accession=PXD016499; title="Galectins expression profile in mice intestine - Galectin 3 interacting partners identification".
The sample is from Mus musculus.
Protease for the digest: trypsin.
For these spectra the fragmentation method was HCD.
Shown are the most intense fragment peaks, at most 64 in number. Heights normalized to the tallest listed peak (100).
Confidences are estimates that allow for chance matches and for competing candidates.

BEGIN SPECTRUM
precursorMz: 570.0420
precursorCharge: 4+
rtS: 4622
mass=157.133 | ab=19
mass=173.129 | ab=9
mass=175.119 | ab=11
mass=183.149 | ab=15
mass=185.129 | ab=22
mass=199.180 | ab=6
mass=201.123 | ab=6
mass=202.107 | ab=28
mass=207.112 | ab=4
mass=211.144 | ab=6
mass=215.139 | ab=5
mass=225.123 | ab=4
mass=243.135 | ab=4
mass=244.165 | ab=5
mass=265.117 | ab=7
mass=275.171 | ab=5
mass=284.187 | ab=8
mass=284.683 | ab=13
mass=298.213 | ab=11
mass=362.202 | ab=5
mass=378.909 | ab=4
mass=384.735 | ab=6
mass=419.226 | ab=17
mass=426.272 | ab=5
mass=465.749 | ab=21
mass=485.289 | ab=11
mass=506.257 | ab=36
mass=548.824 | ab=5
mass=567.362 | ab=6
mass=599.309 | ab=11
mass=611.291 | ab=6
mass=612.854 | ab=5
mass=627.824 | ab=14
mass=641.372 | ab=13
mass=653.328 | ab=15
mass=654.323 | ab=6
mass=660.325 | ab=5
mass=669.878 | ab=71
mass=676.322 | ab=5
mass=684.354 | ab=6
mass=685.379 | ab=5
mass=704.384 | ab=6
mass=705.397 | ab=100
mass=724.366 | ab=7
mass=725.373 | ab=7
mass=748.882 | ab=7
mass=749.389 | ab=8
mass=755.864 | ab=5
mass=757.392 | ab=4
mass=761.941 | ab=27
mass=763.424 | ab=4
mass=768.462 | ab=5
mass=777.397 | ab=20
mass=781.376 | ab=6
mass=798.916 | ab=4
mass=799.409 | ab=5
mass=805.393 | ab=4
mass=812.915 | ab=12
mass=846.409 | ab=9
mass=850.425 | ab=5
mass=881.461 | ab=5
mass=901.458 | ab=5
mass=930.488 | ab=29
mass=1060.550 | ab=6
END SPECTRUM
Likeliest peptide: [Carbamidomethyl]-WRYPSLSLHGIEGAFSGSGAK (toss-up)
Observed mass: 2276.139 Da
Fragment ions: 201.123 [y2-17]; 275.171 [y3]; 362.202 [y4]; 419.226 [y5]; 506.257 [y6]; 599.309 [b9^2+]; 627.824 [b10^2+]; 653.328 [y7]; 660.325 [b4]; 684.354 [b11^2+]; 724.366 [y8]; 748.882 [b12^2+]; 749.389 [b12^2+ iso1]; 757.392 [y16-17^2+]; 777.397 [b13^2+]; 781.376 [y9]; 812.915 [b14^2+]; 1060.550 [b8]